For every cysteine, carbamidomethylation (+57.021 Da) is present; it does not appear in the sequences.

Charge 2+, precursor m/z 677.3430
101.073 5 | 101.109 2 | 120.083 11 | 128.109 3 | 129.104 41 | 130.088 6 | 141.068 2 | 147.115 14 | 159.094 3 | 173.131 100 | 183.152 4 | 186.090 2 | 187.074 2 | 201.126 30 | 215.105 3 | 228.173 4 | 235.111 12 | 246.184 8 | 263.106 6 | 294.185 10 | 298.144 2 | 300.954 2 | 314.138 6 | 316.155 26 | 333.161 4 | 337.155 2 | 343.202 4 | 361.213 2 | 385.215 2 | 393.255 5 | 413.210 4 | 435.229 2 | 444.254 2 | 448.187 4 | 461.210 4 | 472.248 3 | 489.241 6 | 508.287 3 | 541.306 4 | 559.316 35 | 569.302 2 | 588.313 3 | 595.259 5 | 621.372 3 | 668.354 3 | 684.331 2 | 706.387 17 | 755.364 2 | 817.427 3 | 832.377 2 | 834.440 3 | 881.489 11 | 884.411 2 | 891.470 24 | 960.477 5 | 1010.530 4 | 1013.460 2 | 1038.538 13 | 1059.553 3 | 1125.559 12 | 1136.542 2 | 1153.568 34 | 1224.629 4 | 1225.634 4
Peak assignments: 147.115 y1 +K; 246.184 y2 +V; 361.213 y3 +D; 559.316 y5 +PT; 706.387 y6 +F; 834.440 y7 +Q; 891.470 y8 +G; 1038.538 y9 +F; 1153.568 y10 +D; 201.126 b2 +TV; 316.155 b3 +D; 129.104 y1-H2O; 130.088 y1-NH3; 343.202 y3-H2O; 444.254 y4-H2O; 541.306 y5-H2O; 817.427 y7-NH3; 1136.542 y10-NH3; 298.144 b3-H2O; 173.131 a2; 186.090 int(GQ); 215.105 int(VD); 235.111 int(DF-CO); 263.106 int(DF); 314.138 int(PTD); 333.161 int(FGQ); 413.210 int(PTDV); 448.187 int(DFGQ); 461.210 int(FPTD); 101.073 imm(Q); 101.109 imm(K); 120.083 imm(F)
Assignment: TVDFGQFPTDVK
Confidence: 90%
Lower-ranked matches: none close
PTMs: none
Molecular formula: C62H92N14O20
Calculated mass: 1352.6612 Da
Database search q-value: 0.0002
Protein: Methionine--tRNA ligase (metG, A0AAW9JS14)
Location: 499-510
Organism: Carnobacterium maltaromaticum
Order not fixed by the main ion series: T1-V2, P8-T9
Probably mixed in: KVDEPYLDVFK (2+), giving 228.173 b2; 294.185 y2; 393.255 y3; 472.248 b4; 508.287 y4; 569.302 b5; 621.372 y5; 881.489 y7; 960.477 b8; 1010.530 y8; 1059.553 b9; 1125.559 y9; 1224.629 y10

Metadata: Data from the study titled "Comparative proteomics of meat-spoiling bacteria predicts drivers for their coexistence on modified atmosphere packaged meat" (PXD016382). Sample conditions: material: bacterial cells; medium: meat simulation medium; time: exponential growth phase. Proteolysis: trypsin. Acquired on Q Exactive HF-X with HCD.